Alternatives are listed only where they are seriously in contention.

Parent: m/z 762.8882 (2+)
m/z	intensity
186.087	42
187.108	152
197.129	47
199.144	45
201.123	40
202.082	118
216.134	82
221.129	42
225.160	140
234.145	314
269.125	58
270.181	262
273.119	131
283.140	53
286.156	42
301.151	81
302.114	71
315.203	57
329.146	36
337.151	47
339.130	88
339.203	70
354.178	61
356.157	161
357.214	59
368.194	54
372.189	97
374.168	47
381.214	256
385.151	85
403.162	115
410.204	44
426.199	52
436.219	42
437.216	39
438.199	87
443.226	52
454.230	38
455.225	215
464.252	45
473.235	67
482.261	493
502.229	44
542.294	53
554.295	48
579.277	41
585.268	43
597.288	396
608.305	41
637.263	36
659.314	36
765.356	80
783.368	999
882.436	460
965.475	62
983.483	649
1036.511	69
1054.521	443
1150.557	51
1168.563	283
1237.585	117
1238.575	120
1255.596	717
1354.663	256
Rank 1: AVVSNATVWDTFSK
Reliability: very high, 99%
Not ruled out: nothing close
Modified residues: none
Chemical formula: C69H105N17O22
Monoisotopic mass: 1523.7620 Da
Error: -0.1 ppm
Matched intensity: 83%
Taxon: Chlorobaculum tepidum
Order not fixed by the main ion series: A1-V2, S13-K14
What each peak is: int(NA) (186.087), int(VS) (187.108), int(VV) (199.144), int(TV) (201.123), int(SN) (202.082), y2-18 (216.134), y2 (234.145), b3 (270.181), int(SNA) (273.119), int(VSN-18) (283.140), int(VW) (286.156), int(VSN) (301.151), int(WD) (302.114), b4-18 (339.203), b4 (357.214), int(VSNA) (372.189), int(SNAT) (374.168), y3 (381.214), int(WDT-18) (385.151), int(WDT) (403.162), b5-17 (454.230), y4-18 (464.252), y4 (482.261), int(TVWD) (502.229), b6 (542.294), y5-18 (579.277), y5 (597.288), y6-18 (765.356), y6 (783.368), y7 (882.436), y8-18 (965.475), y8 (983.483), y9-18 (1036.511), y9 (1054.521), y10-18 (1150.557), y10 (1168.563), y11-18 (1237.585), y11-17 (1238.575), y11 (1255.596), y12 (1354.663)

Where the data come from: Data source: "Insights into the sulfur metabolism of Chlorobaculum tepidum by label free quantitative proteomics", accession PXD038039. The sample derives from Chlorobaculum tepidum TLS. Lysis in S-TRAP buffer, TCEP/IAA, S-TRAP digestion, C18 desalting; nanoLC (C18, 45 min gradient for globules, 180 min for cells) on Orbitrap Fusion Lumos, DDA, HCD. Recorded for this sample: material: extracellular sulfur globules; time: 40 hours post incubation. The protease here was trypsin. The fragments were produced by HCD.